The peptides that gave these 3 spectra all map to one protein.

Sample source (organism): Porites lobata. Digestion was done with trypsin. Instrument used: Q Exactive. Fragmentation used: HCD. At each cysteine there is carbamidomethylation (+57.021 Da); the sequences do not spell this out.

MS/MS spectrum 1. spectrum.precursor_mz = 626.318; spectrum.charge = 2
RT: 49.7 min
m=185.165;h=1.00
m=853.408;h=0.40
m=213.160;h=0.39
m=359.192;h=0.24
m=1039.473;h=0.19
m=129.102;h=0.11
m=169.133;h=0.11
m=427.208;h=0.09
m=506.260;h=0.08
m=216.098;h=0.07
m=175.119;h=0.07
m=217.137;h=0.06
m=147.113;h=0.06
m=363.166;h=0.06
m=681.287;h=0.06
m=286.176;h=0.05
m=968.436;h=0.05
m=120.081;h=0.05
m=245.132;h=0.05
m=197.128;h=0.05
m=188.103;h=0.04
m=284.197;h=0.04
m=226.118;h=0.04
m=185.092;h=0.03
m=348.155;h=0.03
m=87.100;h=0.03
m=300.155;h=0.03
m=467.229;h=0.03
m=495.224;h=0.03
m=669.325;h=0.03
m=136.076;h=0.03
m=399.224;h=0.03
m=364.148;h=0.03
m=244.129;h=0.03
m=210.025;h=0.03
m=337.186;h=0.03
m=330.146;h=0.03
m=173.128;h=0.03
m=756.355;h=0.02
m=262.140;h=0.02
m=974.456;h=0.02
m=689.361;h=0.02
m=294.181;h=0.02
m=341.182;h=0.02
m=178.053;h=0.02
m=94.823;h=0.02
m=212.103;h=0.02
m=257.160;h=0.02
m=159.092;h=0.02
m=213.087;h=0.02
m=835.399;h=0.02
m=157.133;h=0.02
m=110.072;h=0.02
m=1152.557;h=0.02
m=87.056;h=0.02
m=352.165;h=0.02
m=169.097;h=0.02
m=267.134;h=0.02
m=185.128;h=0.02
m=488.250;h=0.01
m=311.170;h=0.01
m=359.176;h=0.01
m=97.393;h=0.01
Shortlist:
1. VIADPSYFPDK	99%
Peak annotations:
120.081	immonium F
129.102	y1-H2O+
136.076	immonium Y
147.113	y1+
157.133	internal IA-CO
185.092	internal PS
185.128	internal IA
185.165	a2+
213.087	internal DP
213.160	b2+
244.129	y2-H2O+
262.140	y2+
284.197	b3+
300.155	internal IAD
330.146	internal PSY-H2O
341.182	y3-H2O+
348.155	internal PSY
359.192	y3+
399.224	b4+
427.208	y7++
488.250	y4-H2O+
495.224	internal PSYF
506.260	y4+
669.325	y5+
756.355	y6+
835.399	y7-H2O+
853.408	y7+
968.436	y8+
1039.473	y9+
1152.557	y10+

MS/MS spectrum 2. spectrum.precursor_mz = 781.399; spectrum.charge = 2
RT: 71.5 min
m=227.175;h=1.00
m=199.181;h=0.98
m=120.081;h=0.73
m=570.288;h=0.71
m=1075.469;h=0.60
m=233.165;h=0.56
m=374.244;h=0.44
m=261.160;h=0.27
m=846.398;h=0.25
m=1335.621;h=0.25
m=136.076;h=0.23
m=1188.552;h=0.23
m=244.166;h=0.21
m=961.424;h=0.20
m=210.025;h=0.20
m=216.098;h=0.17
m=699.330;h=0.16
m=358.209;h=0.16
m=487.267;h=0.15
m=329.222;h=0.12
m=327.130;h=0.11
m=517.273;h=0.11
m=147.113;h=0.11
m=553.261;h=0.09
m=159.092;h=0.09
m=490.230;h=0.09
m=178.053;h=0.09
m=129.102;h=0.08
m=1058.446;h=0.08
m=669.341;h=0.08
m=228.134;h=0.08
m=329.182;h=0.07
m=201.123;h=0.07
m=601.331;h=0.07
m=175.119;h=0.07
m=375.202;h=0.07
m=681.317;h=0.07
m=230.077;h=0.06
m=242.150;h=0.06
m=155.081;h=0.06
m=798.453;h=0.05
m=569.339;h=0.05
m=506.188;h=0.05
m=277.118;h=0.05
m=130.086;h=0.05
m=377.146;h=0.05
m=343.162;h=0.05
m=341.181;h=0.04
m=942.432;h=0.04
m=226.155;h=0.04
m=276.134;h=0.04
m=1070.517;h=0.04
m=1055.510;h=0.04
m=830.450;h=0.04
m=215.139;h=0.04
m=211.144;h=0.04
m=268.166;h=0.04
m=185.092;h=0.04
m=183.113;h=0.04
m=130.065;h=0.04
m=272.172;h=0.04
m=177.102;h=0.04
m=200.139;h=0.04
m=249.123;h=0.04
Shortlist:
1. LIFINDFEPDNPK	99%
Peak annotations:
120.081	immonium F
129.102	y1-H2O+
130.086	y1-NH3+
147.113	y1+
199.181	a2+
200.139	internal IN-CO
226.155	y2-H2O+
227.175	b2+
228.134	internal IN
230.077	internal ND
233.165	internal IF-CO
244.166	y2+
249.123	internal FE-CO
261.160	internal IF
277.118	internal FE
327.130	internal PDN
341.181	y3-NH3+
343.162	internal IND
358.209	y3+
374.244	b3+
375.202	internal FIN
377.146	internal NDF
490.230	internal FIND
506.188	internal NDFE
553.261	y5-NH3+
570.288	y5+
681.317	y6-H2O+
699.330	y6+
846.398	y7+
961.424	y8+
1058.446	y9-NH3+
1075.469	y9+
1188.552	y10+
1335.621	y11+

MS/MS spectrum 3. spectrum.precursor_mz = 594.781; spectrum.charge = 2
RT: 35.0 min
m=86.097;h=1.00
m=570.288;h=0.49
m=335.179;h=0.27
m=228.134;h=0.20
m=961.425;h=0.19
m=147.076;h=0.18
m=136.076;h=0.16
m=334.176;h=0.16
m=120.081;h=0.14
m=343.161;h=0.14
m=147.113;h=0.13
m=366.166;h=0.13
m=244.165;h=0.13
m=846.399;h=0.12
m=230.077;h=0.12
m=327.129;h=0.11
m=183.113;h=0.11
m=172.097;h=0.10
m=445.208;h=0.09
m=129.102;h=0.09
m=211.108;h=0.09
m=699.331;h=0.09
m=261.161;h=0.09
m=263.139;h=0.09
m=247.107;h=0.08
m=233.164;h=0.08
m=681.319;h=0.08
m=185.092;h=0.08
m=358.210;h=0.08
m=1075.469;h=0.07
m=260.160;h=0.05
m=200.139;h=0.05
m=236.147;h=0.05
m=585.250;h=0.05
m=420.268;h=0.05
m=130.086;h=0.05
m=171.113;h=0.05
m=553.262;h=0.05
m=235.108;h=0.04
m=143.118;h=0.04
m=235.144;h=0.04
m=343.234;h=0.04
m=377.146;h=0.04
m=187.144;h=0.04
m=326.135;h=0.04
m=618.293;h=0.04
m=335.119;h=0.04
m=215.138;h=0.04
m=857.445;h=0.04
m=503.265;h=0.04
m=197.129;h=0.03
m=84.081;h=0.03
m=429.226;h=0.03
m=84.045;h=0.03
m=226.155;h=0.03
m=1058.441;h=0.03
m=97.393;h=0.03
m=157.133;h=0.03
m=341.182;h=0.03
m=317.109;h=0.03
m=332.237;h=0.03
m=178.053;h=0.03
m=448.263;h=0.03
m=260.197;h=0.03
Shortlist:
1. INDFEPDNPK	99%
Peak annotations:
84.045	immonium E-H2O
84.081	immonium K-NH3
86.097	immonium L/I
120.081	immonium F
129.102	y1-H2O+
130.086	y1-NH3+
147.113	y1+
200.139	a2+
211.108	b2-NH3+
226.155	y2-H2O+
228.134	b2+
230.077	internal ND
244.165	y2+
326.135	b3-NH3+
327.129	internal PDN
341.182	y3-NH3+
343.161	b3+
358.210	y3+
377.146	internal NDF
553.262	y5-NH3+
570.288	y5+
681.319	y6-H2O+
699.331	y6+
846.399	y7+
961.425	y8+
1058.441	y9-NH3+
1075.469	y9+

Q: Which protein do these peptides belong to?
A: Rab GDP dissociation inhibitor (PLOB_00019207, A0ABN8RGQ6).

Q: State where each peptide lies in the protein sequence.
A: LIFINDFEPDNPK (145-157), INDFEPDNPK (148-157), VIADPSYFPDK (282-292).

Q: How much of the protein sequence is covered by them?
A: That is 24 of 448 residues, so 5%.